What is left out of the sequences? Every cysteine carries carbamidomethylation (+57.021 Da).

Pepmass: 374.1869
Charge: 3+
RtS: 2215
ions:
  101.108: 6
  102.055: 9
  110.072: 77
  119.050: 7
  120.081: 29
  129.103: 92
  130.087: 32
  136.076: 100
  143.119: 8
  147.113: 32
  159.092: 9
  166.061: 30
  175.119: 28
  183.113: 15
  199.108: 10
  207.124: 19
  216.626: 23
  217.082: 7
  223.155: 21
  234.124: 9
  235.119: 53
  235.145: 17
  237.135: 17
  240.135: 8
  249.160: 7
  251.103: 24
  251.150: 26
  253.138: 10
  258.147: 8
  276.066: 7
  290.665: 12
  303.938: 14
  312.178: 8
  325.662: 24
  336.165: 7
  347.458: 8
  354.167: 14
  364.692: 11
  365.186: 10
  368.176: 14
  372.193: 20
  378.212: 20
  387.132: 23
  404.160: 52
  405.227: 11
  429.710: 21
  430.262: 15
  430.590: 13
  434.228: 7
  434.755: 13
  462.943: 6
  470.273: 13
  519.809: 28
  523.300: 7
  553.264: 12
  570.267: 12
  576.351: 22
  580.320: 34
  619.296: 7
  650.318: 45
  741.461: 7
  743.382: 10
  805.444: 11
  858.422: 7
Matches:
1. YVDYGGYKR - 99%
Modifications: none
Molecular formula: C52H73N13O15
Calculated monoisotopic mass: 1119.5349 Da
Error: +3.5 ppm
Intensity explained: 21%
Cleavages seen: 5 of 8
Protein: A-kinase anchor protein 1, mitochondrial (Akap1, O08715)
Species: Mus musculus
Precursor neutral mass: 1119.539 Da
Peak assignments: 101.108 -> immonium K, 136.076 -> immonium Y, 175.119 -> y1, 235.145 -> a2, 290.665 -> y5²⁺, 372.193 -> y6²⁺, 429.710 -> y7²⁺, 523.300 -> y4, 580.320 -> y5, 743.382 -> y6, 858.422 -> y7

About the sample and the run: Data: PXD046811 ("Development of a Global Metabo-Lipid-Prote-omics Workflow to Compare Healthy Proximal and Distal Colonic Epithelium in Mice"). Sample from Mus musculus. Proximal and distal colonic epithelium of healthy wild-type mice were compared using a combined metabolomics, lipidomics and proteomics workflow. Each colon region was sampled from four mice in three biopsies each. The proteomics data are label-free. Sample details: genotype: wild type; health: healthy. Peptides were generated by digestion with trypsin. Acquisition: HCD on Q Exactive HF-X.